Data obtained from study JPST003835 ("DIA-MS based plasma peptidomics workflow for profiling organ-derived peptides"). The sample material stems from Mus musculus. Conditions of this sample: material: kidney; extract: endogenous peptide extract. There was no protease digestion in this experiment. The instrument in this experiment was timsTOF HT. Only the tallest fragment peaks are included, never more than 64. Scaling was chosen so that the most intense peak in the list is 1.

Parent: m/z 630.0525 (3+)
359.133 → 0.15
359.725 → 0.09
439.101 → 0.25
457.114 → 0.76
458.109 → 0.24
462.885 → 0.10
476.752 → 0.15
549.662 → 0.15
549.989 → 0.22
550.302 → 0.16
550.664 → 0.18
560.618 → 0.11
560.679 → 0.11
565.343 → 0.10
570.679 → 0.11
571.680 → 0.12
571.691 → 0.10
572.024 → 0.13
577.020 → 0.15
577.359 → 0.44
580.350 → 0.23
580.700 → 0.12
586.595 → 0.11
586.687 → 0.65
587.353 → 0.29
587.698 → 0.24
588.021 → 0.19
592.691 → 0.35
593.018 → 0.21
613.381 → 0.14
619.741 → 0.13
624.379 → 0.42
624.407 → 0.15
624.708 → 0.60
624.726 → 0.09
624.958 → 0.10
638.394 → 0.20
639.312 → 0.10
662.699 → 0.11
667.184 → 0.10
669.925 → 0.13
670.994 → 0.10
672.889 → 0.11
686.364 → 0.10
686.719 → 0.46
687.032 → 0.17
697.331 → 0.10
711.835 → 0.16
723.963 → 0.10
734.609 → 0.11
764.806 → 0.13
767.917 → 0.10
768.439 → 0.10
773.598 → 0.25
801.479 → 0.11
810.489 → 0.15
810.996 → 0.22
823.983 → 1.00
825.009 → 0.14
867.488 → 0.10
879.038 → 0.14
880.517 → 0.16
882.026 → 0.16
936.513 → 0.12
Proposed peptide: KILEEKKLSRLPPSHL, probability 0.90
Elemental formula: C86H150N24O23
Calculated monoisotopic mass: 1887.1306 Da
Precursor mass error: +2.7 ppm
Share of listed intensity explained: 30%
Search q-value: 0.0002
Measured neutral mass: 1887.136 Da
Explained peaks:
359.133 → 0.15 <?>
359.725 → 0.09 <?>
439.101 → 0.25 <?>
457.114 → 0.76 <?>
458.109 → 0.24 <?>
462.885 → 0.10 <?>
476.752 → 0.15 <?>
549.662 → 0.15 <?>
549.989 → 0.22 <?>
550.302 → 0.16 <y5>
550.664 → 0.18 <?>
560.618 → 0.11 <?>
560.679 → 0.11 <?>
565.343 → 0.10 <y10-H2O^2>
570.679 → 0.11 <?>
571.680 → 0.12 <?>
571.691 → 0.10 <?>
572.024 → 0.13 <?>
577.020 → 0.15 <?>
577.359 → 0.44 <?>
580.350 → 0.23 <?>
580.700 → 0.12 <?>
586.595 → 0.11 <?>
586.687 → 0.65 <?>
587.353 → 0.29 <y15^3>
587.698 → 0.24 <?>
588.021 → 0.19 <?>
592.691 → 0.35 <?>
593.018 → 0.21 <?>
613.381 → 0.14 <b10^2>
619.741 → 0.13 <?>
624.379 → 0.42 <parent-NH3^3>
624.407 → 0.15 <?>
624.708 → 0.60 <parent-NH3^3 isotope>
624.726 → 0.09 <?>
624.958 → 0.10 <?>
638.394 → 0.20 <y11^2>
639.312 → 0.10 <?>
662.699 → 0.11 <?>
667.184 → 0.10 <?>
669.925 → 0.13 <b11^2>
670.994 → 0.10 <?>
672.889 → 0.11 <?>
686.364 → 0.10 <?>
686.719 → 0.46 <?>
687.032 → 0.17 <?>
697.331 → 0.10 <?>
711.835 → 0.16 <?>
723.963 → 0.10 <?>
734.609 → 0.11 <?>
764.806 → 0.13 <?>
767.917 → 0.10 <?>
768.439 → 0.10 <?>
773.598 → 0.25 <?>
801.479 → 0.11 <y7-H2O>
810.489 → 0.15 <b14^2>
810.996 → 0.22 <b14^2 isotope>
823.983 → 1.00 <y14^2>
825.009 → 0.14 <?>
867.488 → 0.10 <?>
879.038 → 0.14 <b15^2>
880.517 → 0.16 <y15^2>
882.026 → 0.16 <?>
936.513 → 0.12 <?>